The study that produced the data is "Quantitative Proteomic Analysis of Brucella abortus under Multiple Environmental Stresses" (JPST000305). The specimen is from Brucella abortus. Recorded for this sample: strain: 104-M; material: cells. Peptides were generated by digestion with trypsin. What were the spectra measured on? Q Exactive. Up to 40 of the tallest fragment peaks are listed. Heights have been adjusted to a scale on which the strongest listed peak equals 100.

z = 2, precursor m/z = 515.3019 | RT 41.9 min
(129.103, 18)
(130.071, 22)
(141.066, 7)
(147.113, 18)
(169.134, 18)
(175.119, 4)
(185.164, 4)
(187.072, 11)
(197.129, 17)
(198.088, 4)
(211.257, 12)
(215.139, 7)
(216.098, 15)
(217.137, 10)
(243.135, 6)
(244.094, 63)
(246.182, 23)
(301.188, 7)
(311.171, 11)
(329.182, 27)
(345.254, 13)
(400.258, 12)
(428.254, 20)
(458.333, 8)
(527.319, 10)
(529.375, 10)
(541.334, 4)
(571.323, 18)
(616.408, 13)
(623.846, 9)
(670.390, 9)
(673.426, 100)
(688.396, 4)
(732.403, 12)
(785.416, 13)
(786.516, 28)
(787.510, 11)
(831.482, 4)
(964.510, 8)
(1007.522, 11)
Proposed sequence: GGELGSALVVK
Est. probability: 99%
Elemental formula: C45H80N12O15
Precursor mass error: +2.6 ppm
Share of listed intensity explained: 58%
Source protein: Na/Pi-cotransporter family protein (BruAb1_1476, Q57C30)
Location: 91-101
Measured neutral mass: 1028.589 Da
Marked peaks:
673.426 → y7
244.094 → b3
786.516 → y8
329.182 → LGSA internal
246.182 → y2
147.113 → y1
129.103 → y1-H2O
216.098 → a3
616.408 → y6
345.254 → y3
187.072 → GE internal
529.375 → y5
458.333 → y4
215.139 → EL-CO internal
243.135 → EL internal